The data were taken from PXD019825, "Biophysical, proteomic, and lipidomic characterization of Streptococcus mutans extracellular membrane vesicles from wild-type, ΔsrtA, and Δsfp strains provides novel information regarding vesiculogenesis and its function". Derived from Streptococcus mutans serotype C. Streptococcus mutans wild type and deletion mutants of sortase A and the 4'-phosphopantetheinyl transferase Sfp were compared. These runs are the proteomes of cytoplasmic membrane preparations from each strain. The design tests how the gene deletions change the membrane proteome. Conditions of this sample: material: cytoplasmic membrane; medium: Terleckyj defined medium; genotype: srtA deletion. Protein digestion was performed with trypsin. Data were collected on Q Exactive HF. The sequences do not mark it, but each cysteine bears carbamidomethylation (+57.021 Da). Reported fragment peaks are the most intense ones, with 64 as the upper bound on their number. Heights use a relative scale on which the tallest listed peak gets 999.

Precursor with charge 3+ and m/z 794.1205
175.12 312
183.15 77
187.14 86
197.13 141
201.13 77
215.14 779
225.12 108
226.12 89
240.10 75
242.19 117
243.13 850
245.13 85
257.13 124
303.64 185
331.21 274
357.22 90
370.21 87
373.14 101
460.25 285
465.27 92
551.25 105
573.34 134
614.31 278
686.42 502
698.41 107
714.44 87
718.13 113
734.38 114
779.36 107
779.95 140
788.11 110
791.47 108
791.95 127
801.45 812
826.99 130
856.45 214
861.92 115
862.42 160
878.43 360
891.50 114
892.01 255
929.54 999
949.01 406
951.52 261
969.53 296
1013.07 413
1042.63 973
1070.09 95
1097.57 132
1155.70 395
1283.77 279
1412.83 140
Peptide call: ELIKDEAGIQQIIKDLIEVGR [99%]
Monoisotopic mass: 2379.3373 Da
Share of listed intensity explained: 75%
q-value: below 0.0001
Protein's organism: Streptococcus mutans
Order not shown by the fragments: E1-L2, V19-G20
Annotation:
175.12	y1
215.14	a2
225.12	b2-18
242.19	int(IK)
243.13	b2
257.13	int(QQ)
331.21	y3
370.21	int(IQQ)
373.14	int(DEAG)
460.25	y4
465.27	y8^2+
573.34	y5
686.42	y6
788.11	precursor-18^3+
791.47	y14^2+
801.45	y7
826.99	y15^2+
856.45	b8
891.50	y16^2+
929.54	y8
949.01	y17^2+
951.52	b9-18
969.53	b9
1013.07	y18^2+
1042.63	y9
1097.57	b10
1155.70	y10
1283.77	y11